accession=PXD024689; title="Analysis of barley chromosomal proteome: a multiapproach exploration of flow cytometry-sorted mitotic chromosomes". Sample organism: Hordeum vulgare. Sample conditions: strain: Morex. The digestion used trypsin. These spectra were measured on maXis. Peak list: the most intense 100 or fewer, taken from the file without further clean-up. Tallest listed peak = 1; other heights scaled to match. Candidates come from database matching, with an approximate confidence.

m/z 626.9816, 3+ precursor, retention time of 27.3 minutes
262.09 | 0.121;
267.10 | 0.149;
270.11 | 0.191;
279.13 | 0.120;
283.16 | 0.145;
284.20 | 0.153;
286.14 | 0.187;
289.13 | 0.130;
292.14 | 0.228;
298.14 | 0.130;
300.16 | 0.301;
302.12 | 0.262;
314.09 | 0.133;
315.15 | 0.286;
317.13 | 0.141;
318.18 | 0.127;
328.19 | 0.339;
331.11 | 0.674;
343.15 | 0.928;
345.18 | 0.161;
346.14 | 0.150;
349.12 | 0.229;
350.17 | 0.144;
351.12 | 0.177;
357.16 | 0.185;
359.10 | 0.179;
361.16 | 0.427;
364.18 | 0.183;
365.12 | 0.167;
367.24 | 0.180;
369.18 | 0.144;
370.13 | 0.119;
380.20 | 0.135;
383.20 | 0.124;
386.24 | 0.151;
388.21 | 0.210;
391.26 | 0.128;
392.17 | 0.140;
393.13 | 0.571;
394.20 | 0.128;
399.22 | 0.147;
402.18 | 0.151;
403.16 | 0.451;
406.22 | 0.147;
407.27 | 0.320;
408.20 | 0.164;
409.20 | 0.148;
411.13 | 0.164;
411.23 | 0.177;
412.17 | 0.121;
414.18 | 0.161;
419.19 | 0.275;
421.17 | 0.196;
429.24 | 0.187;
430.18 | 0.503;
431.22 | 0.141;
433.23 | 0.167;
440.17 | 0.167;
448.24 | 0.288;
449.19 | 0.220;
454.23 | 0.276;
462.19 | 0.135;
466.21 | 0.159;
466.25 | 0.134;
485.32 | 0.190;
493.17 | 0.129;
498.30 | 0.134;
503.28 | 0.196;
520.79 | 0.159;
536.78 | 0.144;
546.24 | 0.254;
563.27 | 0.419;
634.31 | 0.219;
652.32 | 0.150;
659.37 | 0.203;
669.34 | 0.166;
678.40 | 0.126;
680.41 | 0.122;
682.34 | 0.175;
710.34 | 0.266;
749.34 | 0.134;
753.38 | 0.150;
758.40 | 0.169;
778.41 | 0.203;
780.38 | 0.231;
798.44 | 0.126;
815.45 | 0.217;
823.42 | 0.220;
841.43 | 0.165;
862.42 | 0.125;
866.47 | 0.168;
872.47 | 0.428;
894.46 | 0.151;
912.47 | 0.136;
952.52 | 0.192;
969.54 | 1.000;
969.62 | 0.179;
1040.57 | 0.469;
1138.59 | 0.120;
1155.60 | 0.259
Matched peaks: [(407.27, "y3 +FIK"), (678.40, "y5 +RD"), (815.45, "y6 +H"), (872.47, "y7 +G"), (969.54, "y8 +P"), (1040.57, "y9 +A"), (520.79, "y9 2+"), (1155.60, "y10 +D"), (411.13, "b3 +YSC[Carbamidomethyl]"), (798.44, "y6-NH3"), (399.22, "y6-H2O 2+"), (952.52, "y8-NH3"), (1138.59, "y10-NH3"), (393.13, "b3-H2O")]
First choice: YSC[Carbamidomethyl]TVIDAPGHRDFIK
Probability: 99%
Next best: none found
Mods: carbamidomethylation on C3; Theoretical neutral mass: 1877.9094 Da; Precursor mass error: +7.2 ppm; Share of listed intensity explained: 20%; Cleavages seen: 8 of 15